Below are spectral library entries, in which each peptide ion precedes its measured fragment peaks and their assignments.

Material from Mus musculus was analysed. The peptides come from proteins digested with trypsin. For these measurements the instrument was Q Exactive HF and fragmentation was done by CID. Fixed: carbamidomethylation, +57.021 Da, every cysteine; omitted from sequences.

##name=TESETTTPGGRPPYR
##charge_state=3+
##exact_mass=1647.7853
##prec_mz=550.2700
m/z | Int. | assignment
286.141 | 3 | 
303.201 | 3 | 
429.161 | 4 | b4-H2O
466.192 | 3 | 
498.568 | 3 | 
500.769 | 11 | y9 2+
503.217 | 5 | 
504.925 | 3 | 
506.926 | 3 | 
510.221 | 3 | 
511.580 | 3 | 
514.178 | 7 | 
515.269 | 3 | 
527.569 | 7 | 
529.906 | 4 | 
532.283 | 7 | y4
533.252 | 4 | 
541.223 | 3 | 
542.793 | 5 | 
544.236 | 7 | 
544.249 | 5 | 
544.597 | 5 | p-NH3 3+
544.613 | 3 | 
572.788 | 3 | 
577.314 | 3 | 
590.245 | 3 | 
594.772 | 4 | 
603.277 | 8 | 
657.327 | 7 | y12-H2O 2+
659.823 | 3 | 
662.313 | 3 | 
666.337 | 14 | y12 2+
671.300 | 3 | 
676.839 | 4 | 
679.348 | 3 | 
687.850 | 3 | 
689.819 | 8 | 
692.327 | 6 | 
711.348 | 5 | 
717.355 | 4 | 
746.369 | 3 | 
758.300 | 3 | 
762.366 | 10 | 
764.381 | 3 | 
767.872 | 3 | 
775.354 | 7 | 
844.428 | 4 | 
882.463 | 5 | y8-NH3
899.481 | 27 | y8
983.509 | 4 | y9-NH3
1087.525 | 7 | 
1101.580 | 22 | y10
1202.627 | 44 | y11
1400.682 | 10 | y13-H2O
1405.672 | 37 | 
1418.705 | 100 | y13
1454.692 | 7 | 
1511.711 | 4 | 
1516.711 | 11 | 
1547.754 | 9 | y14
1569.726 | 10 | 
1650.717 | 12 | 
1650.786 | 13 | 
1651.854 | 24 | 
$$$$
Match confidence: 0.99

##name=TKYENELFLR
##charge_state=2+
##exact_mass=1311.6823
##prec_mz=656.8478
m/z | Int. | assignment
213.136 | 3 | 
230.148 | 7 | b2
231.134 | 3 | 
353.189 | 3 | 
358.168 | 4 | 
358.182 | 3 | 
359.191 | 4 | 
393.214 | 12 | b3
396.257 | 4 | 
410.309 | 5 | 
435.268 | 11 | y3
440.285 | 5 | 
449.200 | 4 | 
456.215 | 3 | 
471.716 | 3 | 
482.717 | 3 | 
487.265 | 6 | 
522.251 | 5 | b4
532.330 | 3 | 
534.305 | 3 | 
542.721 | 3 | 
542.779 | 3 | 
548.354 | 12 | y4
560.316 | 4 | 
571.290 | 7 | 
578.845 | 3 | 
580.281 | 3 | 
592.275 | 5 | 
594.823 | 3 | 
601.282 | 7 | 
606.324 | 22 | y9 2+
606.834 | 5 | 
610.316 | 6 | 
612.354 | 3 | 
624.841 | 3 | 
634.835 | 3 | 
640.053 | 3 | 
647.806 | 3 | 
648.251 | 3 | 
648.299 | 3 | 
648.865 | 5 | 
677.394 | 7 | y5
723.373 | 3 | 
730.319 | 4 | 
765.343 | 5 | b6
778.864 | 3 | 
790.364 | 4 | 
791.442 | 48 | y6
792.474 | 4 | 
833.497 | 6 | 
846.472 | 8 | 
847.468 | 9 | 
869.497 | 5 | 
919.437 | 3 | 
920.486 | 51 | y7
931.446 | 3 | 
1004.511 | 3 | 
1053.441 | 3 | 
1083.551 | 100 | y8
1147.510 | 6 | 
1268.607 | 5 | 
1294.685 | 40 | 
1311.584 | 14 | 
1313.697 | 99 | 
$$$$
Match confidence: 0.99

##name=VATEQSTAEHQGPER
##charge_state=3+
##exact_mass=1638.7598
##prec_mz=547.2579
m/z | Int. | assignment
223.073 | 5 | 
257.169 | 6 | 
401.212 | 11 | y3
444.202 | 6 | 
458.235 | 31 | y4
458.250 | 7 | 
483.218 | 5 | 
490.891 | 6 | 
502.896 | 5 | 
509.225 | 8 | 
511.250 | 6 | b5-H2O
512.269 | 5 | 
513.248 | 13 | 
513.535 | 6 | 
527.240 | 6 | 
528.246 | 6 | 
534.920 | 6 | 
537.572 | 5 | 
539.253 | 5 | 
552.750 | 5 | 
556.771 | 7 | 
567.243 | 5 | 
578.257 | 18 | 
586.293 | 34 | y5
598.774 | 9 | 
602.272 | 9 | 
611.281 | 36 | b12-H2O 2+
618.277 | 6 | 
620.606 | 5 | 
641.326 | 6 | 
646.787 | 5 | 
648.947 | 6 | 
654.283 | 6 | 
661.325 | 7 | 
667.302 | 7 | 
675.801 | 14 | y12-H2O 2+
675.829 | 5 | 
684.835 | 9 | 
686.300 | 6 | 
700.268 | 6 | 
711.792 | 5 | 
717.806 | 8 | 
723.358 | 13 | y6
724.384 | 6 | 
743.331 | 6 | 
748.844 | 5 | 
760.341 | 7 | 
772.334 | 5 | 
852.399 | 16 | y7
923.433 | 25 | y8
969.317 | 5 | 
1024.493 | 6 | y9
1111.507 | 57 | y10
1221.547 | 70 | b12-H2O
1239.574 | 41 | b12
1291.519 | 25 | 
1368.616 | 67 | y12
1452.631 | 15 | y13-NH3
1469.661 | 100 | y13
1522.677 | 24 | y14-H2O
1523.681 | 34 | y14-NH3
1540.705 | 43 | y14
1621.752 | 35 | 
1639.773 | 23 | p
$$$$
Match confidence: 0.99

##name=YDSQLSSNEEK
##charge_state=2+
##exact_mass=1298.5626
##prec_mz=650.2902
m/z | Int. | assignment
226.153 | 2 | 
230.081 | 2 | 
233.093 | 2 | 
257.124 | 2 | 
279.098 | 8 | b2
329.180 | 3 | internal SQL
341.107 | 2 | 
366.124 | 3 | 
366.137 | 3 | 
369.714 | 2 | 
426.228 | 2 | 
441.166 | 2 | 
442.268 | 2 | 
466.252 | 2 | 
476.181 | 3 | b4-H2O
488.179 | 2 | 
496.214 | 2 | 
497.732 | 2 | 
501.738 | 2 | 
501.759 | 2 | 
512.760 | 2 | 
517.743 | 2 | 
520.241 | 3 | 
528.332 | 2 | 
536.266 | 2 | 
571.776 | 2 | 
571.817 | 2 | 
579.277 | 4 | 
580.736 | 2 | 
590.259 | 2 | 
596.280 | 3 | 
606.274 | 7 | y5
609.298 | 2 | 
628.323 | 2 | 
632.290 | 4 | 
641.323 | 6 | 
641.793 | 4 | 
693.306 | 23 | y6
695.309 | 5 | 
695.332 | 3 | 
804.408 | 3 | 
806.389 | 25 | y7
807.428 | 2 | 
846.464 | 3 | 
895.447 | 2 | 
902.412 | 2 | 
919.455 | 3 | 
934.451 | 6 | y8
986.437 | 3 | 
994.462 | 5 | 
1003.456 | 8 | 
1015.554 | 2 | 
1021.473 | 7 | y9
1022.490 | 7 | 
1118.518 | 2 | 
1119.507 | 2 | 
1136.514 | 5 | y10
1197.554 | 3 | 
1280.646 | 5 | 
1281.719 | 6 | 
1283.646 | 8 | 
1299.613 | 100 | 
1299.673 | 26 | 
1300.717 | 16 | 
$$$$
Match confidence: 0.99